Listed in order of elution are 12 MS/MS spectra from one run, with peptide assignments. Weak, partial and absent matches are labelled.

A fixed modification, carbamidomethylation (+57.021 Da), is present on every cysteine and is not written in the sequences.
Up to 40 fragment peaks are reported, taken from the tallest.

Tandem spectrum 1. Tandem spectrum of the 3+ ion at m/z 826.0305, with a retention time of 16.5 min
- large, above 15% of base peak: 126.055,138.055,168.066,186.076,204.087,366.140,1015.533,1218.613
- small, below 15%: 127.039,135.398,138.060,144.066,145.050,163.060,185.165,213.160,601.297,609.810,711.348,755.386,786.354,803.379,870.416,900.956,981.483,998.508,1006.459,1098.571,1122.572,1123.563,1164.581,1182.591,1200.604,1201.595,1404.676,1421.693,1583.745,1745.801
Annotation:
mz,ion
803.38,y6
213.16,b2 +VI
755.39,b6
786.35,y6-NH3
601.30,b5-NH3
185.17,a2
138.06,HexNAc fragment
144.07,HexNAc fragment
168.07,HexNAc-2H2O
186.08,HexNAc-H2O
204.09,HexNAc
366.14,HexHexNAc
609.81,Y1++
711.35,Y2++
1015.53,Y0
1218.61,Y1
1421.69,Y2
1583.75,Y3
1745.80,Y4
What it could be:
  VIYQNHN(HexNAc4Hex4)K (good, 90%)
Mass error: +6.5 ppm | Residues the ladder does not order: V1-I2, Y3-H6, N7-K8

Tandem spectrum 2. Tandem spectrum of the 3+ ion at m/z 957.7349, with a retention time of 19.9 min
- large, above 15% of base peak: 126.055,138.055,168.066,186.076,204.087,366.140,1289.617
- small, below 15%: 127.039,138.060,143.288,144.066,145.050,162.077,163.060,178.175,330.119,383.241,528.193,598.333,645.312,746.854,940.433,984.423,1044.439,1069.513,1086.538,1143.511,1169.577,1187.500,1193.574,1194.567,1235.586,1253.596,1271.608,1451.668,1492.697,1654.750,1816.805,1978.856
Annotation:
mz,ion
383.24,y3 +HVK
598.33,y6 +SGA
940.43,b9
138.06,HexNAc fragment
144.07,HexNAc fragment
168.07,HexNAc-2H2O
186.08,HexNAc-H2O
204.09,HexNAc
366.14,HexHexNAc
528.19,Hex2HexNAc
645.31,Y1++
746.85,Y2++
1086.54,Y0
1289.62,Y1
1492.70,Y2
1654.75,Y3
1816.81,Y4
1978.86,Y5
What it could be:
  TLN(HexNAc4Hex6)CSGAHVK (good, 90%)
Mass error: +6.8 ppm | Residues the ladder does not order: T1-C4, S5-A7, H8-V9

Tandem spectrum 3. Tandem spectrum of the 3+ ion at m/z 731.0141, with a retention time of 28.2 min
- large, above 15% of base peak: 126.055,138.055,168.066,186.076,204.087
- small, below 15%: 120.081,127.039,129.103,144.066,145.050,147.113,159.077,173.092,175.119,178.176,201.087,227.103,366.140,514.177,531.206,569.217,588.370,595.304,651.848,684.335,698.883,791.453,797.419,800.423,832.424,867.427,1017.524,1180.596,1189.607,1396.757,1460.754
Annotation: none made
What it could be: unassigned

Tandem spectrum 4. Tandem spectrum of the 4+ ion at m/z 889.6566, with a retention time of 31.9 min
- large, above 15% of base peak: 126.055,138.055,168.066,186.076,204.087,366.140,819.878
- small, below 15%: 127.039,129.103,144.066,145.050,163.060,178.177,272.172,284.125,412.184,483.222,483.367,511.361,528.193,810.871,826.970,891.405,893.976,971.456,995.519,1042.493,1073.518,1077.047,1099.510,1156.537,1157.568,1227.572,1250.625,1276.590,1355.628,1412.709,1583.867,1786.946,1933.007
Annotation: none made
What it could be: no confident match

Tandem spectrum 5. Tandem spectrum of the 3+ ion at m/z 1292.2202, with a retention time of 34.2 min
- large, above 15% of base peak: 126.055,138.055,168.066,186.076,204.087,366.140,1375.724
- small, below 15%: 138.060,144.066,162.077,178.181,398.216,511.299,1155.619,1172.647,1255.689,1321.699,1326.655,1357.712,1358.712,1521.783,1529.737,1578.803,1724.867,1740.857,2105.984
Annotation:
mz,ion
398.22,y3 +HNK
511.30,y4 +L
138.06,HexNAc fragment
144.07,HexNAc fragment
168.07,HexNAc-2H2O
186.08,HexNAc-H2O
204.09,HexNAc
366.14,HexHexNAc
1172.65,Y0
1375.72,Y1
1521.78,Y1+Fuc
1578.80,Y2
1724.87,Y2+Fuc
1740.86,Y3
What it could be:
  LVN(HexNAc7Hex7Fuc1)STFLHNK (good, 90%)
Mass error: +5.3 ppm | Residues the ladder does not order: L1-F6, H8-K10

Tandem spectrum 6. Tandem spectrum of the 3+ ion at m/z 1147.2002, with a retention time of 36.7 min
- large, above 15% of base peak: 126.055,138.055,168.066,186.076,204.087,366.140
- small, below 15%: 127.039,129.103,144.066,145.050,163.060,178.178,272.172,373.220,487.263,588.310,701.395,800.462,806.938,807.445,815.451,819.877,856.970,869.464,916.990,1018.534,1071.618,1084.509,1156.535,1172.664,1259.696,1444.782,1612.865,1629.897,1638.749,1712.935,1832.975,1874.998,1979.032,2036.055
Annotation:
mz,ion
373.22,y3 +PTR
487.26,y4 +N
588.31,y5 +T
701.40,y6 +I
800.46,y7 +V
1071.62,y10 +GTL
1172.66,y11 +T
1259.70,y12 +S
1444.78,y14 +AN
138.06,HexNAc fragment
144.07,HexNAc fragment
168.07,HexNAc-2H2O
186.08,HexNAc-H2O
204.09,HexNAc
366.14,HexHexNAc
815.45,Y0++
916.99,Y1++
1018.53,Y2++
1629.90,Y0
1832.98,Y1
1979.03,Y1+Fuc
2036.06,Y2
What it could be:
  GKANSTGTLVITNPTR plus an N-glycan near 1810 Da; its composition is open (good, 90%)

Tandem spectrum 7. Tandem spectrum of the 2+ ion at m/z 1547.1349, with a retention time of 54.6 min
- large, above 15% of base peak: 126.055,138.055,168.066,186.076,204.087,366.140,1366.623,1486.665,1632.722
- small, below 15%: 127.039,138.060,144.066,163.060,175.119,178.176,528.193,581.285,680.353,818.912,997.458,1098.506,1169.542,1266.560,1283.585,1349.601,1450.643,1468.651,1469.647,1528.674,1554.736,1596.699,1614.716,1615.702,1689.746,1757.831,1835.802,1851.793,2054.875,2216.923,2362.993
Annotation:
mz,ion
175.12,y1 +R
581.29,y4 +GWY
680.35,y5 +V
997.46,y8 +GME
1098.51,y9 +T
1169.54,y10 +A
138.06,HexNAc fragment
144.07,HexNAc fragment
168.07,HexNAc-2H2O
186.08,HexNAc-H2O
204.09,HexNAc
366.14,HexHexNAc
528.19,Hex2HexNAc
1283.59,Y0
1486.67,Y1
1632.72,Y1+Fuc
1689.75,Y2
1835.80,Y2+Fuc
1851.79,Y3
What it could be:
  N(HexNAc5Hex4Fuc1)ATGMEVGWYR (good, 90%)
Mass error: +4.1 ppm | Residues the ladder does not order: G4-E6, G8-Y10

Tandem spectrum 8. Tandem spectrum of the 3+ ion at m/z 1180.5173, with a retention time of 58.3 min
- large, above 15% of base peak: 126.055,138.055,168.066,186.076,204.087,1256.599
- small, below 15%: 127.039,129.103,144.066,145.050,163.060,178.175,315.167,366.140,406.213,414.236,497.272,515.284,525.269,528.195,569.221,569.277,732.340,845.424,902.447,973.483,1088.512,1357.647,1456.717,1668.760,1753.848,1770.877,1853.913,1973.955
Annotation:
mz,ion
406.21,y3 +CVK
569.28,y4 +Y
732.34,y5 +Y
845.42,y6 +I
902.45,y7 +G
973.48,y8 +A
1088.51,y9 +D
1256.60,y11 +PA
1357.65,y12 +T
1456.72,y13 +V
315.17,b3 +ISN
414.24,b4 +V
515.28,b5 +T
129.10,y1-H2O
497.27,b5-H2O
138.06,HexNAc fragment
144.07,HexNAc fragment
168.07,HexNAc-2H2O
186.08,HexNAc-H2O
204.09,HexNAc
366.14,HexHexNAc
528.20,Hex2HexNAc
1770.88,Y0
1973.96,Y1
525.27,internal PADAGI
What it could be:
  ISNVTPADAGIYYCVK carrying about 1769 Da of N-glycan of unsettled composition (good, 90%)

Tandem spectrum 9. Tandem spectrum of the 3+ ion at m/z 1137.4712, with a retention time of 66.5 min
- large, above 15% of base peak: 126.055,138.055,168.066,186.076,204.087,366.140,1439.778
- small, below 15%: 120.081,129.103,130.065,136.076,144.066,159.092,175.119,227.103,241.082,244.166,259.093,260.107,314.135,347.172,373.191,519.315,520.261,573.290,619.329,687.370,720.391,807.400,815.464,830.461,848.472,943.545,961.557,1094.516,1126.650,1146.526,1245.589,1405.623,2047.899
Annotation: none made
What it could be: no peptide assigned

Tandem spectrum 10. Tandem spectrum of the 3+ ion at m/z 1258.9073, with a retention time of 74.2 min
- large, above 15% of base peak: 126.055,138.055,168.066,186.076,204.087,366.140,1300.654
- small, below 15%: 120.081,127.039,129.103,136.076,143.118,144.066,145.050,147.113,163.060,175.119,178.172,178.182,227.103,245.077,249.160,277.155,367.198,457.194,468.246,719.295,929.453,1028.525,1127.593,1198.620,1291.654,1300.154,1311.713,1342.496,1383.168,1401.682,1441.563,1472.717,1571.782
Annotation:
mz,ion
147.11,y1 +K
367.20,y3 +GY
468.25,y4 +T
277.16,b2 +YI
929.45,b7
1028.53,b8 +V
1127.59,b9 +V
1198.62,b10 +A
1311.71,b11 +L
129.10,y1-H2O
249.16,a2
138.06,HexNAc fragment
144.07,HexNAc fragment
168.07,HexNAc-2H2O
186.08,HexNAc-H2O
204.09,HexNAc
366.14,HexHexNAc
1300.15,Y1++
1401.68,Y2++
136.08,immonium Y
1300.65,Y1++ 13C
What it could be:
  YIITWDHVVALSN(HexNAc2Hex6)ESTVTGYK (good, 90%)
Mass error: +4.9 ppm | Residues the ladder does not order: Y1-I2, I3-H7, S12-V17, G19-Y20

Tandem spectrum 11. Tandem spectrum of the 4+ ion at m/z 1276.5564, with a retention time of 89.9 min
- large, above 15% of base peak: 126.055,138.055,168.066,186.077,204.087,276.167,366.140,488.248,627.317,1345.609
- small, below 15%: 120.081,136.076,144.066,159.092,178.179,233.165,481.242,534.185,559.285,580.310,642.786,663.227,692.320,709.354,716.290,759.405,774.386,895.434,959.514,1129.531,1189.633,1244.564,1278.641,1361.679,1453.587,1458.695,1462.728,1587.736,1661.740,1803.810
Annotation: none made
What it could be: no peptide assigned

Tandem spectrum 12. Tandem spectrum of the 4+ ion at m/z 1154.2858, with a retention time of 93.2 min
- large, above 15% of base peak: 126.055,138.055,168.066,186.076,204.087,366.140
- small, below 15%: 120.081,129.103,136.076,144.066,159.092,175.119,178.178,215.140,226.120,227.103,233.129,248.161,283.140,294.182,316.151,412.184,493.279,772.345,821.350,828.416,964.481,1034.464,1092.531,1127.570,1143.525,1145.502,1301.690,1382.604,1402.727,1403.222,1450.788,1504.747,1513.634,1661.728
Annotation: none made
What it could be: none found

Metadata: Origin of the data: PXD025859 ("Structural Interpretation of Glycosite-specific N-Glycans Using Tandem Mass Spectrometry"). Experimental condition: organism: Mus musculus; material: brain; treatment: sialidase. Digestion protease: trypsin. Which instrument and fragmentation? Orbitrap Fusion Lumos and HCD.